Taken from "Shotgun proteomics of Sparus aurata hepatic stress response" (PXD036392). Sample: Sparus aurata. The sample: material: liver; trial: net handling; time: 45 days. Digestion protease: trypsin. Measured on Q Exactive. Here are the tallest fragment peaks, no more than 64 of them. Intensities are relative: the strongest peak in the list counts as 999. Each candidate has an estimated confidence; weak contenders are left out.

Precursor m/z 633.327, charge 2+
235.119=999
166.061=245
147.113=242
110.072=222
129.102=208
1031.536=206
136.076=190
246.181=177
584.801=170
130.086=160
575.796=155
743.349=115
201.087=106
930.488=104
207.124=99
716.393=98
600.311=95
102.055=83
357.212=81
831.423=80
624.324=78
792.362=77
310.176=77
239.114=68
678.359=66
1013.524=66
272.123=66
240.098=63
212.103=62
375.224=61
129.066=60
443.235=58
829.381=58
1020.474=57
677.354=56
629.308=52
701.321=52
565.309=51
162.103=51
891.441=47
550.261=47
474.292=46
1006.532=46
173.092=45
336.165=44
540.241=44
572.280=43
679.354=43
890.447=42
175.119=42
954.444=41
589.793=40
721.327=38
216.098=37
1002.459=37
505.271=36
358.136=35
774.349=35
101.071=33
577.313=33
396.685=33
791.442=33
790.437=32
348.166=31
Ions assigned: y1 +K at 147.11; y2 +V at 246.18; y3 +E at 375.22; y4 +V at 474.29; y7 +GNA at 716.39; y8 +D at 831.42; y9 +V at 930.49; y10 +T at 1031.54; y11++ +H at 584.80; b2 +PH at 235.12; b3 +T at 336.17; b5 +VD at 550.26; b7 +GN at 721.33; b8 +A at 792.36; b8++ at 396.69; b10 +VE at 1020.47; y1-H2O at 129.10; y1-NH3 at 130.09; y3-H2O at 357.21; y10-H2O at 1013.52; y11-H2O++ at 575.80; b8-H2O at 774.35; b10-H2O at 1002.46; a2 at 207.12; precursor-H2O++ at 624.32; internal HT at 239.11; internal VDG at 272.12; internal DGNA at 358.14; imm. E at 102.06; imm. H at 110.07
Hits:
1) PHTVDGNAVEVK (near certain)
PTMs: none
Formula: C54H88N16O19
Calculated monoisotopic mass: 1264.6412 Da
Backbone bonds with an ion: 10 of 11
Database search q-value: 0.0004
Stretches of unproven order: G6-N7